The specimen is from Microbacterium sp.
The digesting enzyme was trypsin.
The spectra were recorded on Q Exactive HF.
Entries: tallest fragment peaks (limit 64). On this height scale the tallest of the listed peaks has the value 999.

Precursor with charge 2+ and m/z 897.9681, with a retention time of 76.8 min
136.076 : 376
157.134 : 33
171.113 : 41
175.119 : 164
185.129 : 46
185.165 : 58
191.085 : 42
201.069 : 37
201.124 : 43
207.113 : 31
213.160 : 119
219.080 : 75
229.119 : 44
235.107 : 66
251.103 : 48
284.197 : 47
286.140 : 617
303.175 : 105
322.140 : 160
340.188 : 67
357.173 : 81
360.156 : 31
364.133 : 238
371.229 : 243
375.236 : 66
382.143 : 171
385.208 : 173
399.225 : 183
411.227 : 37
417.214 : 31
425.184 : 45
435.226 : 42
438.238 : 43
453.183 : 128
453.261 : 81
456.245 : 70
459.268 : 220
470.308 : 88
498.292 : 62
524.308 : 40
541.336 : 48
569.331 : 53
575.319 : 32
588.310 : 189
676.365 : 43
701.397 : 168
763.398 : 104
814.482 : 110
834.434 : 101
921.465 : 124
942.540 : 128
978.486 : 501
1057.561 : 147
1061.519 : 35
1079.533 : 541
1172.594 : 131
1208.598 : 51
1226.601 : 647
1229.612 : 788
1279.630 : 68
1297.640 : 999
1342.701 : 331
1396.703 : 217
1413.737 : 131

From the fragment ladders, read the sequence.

The precursor has m/z 897.9681 and charge 2+, which gives a neutral mass of 1793.922 Da.

Take water plus a proton (19.018) as the start and read the y series from the C-terminus:
y1 175.119: +156.101 = R
y3 375.236: +200.117 = a mass that would fit L/I + S, or T + V
y5 575.319: +200.083 = a mass that would fit A + E
y6 676.365: +101.046 = T
y7 763.398: +87.033 = S
y8 834.434: +71.036 = A
y9 921.465: +87.031 = S
y10 978.486: +57.021 = G
y11 1079.533: +101.047 = T
y12 1226.601: +147.068 = F
y13 1297.640: +71.039 = A
y14 1396.703: +99.063 = V
Interval from the last y ion to the full peptide (MH+): 398.23 = residues not identified by this step

Here is the b series, read from the N-terminus and starting from a proton (1.007):
b2 171.113: +170.106 = a mass that would fit A + V, or G + L/I
b3 286.140: +115.027 = D
b4 399.225: +113.085 = L/I
b5 498.292: +99.067 = V
b6 569.331: +71.039 = A

Reading, N- to C-terminus: <gap 170.106>DLVAFTGSAST<gap 200.083><gap 200.117>R (unresolved stretches are given as masses). L stands for leucine or isoleucine, which have the same mass.

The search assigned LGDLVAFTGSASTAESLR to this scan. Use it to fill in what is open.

LG accounts for the 170.106 gap (calc. 170.106).
AE accounts for the 200.083 gap (calc. 200.080).
SL accounts for the 200.117 gap (calc. 200.116).
Its calculated mass is 1793.916 Da, and the precursor gives 1793.922.

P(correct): 99%
Peak assignments: b_2 at 171.113 | y_1 at 175.119 | internal LV-28 at 185.165 | internal SL at 201.124 | internal LV at 213.160 | internal DL at 229.119 | internal LVA at 284.197 | b_3 at 286.140 | a_4 at 371.229 | y_3 at 375.236 | internal GDLV at 385.208 | b_4 at 399.225 | b_5 at 498.292 | a_6 at 541.336 | b_6 at 569.331 | y_5 at 575.319 | y_6 at 676.365 | y_7 at 763.398 | y_8 at 834.434 | y_9 at 921.465 | y_10 at 978.486 | y_11-18 at 1061.519 | y_11 at 1079.533 | y_12-18 at 1208.598 | y_12 at 1226.601 | y_13-18 at 1279.630 | y_13 at 1297.640 | y_14 at 1396.703
Likely co-fragmented peptide: MSYALGDDQLLEGVQR/2 at m/z 897.94, with b_2 at 219.080 | b_3 at 382.143 | b_4 at 453.183 | y_4 at 459.268 | y_5 at 588.310 | y_6 at 701.397 | y_7 at 814.482 | y_8 at 942.540 | y_9 at 1057.561 | y_10 at 1172.594 | y_11 at 1229.612 | y_12 at 1342.701 | y_13 at 1413.737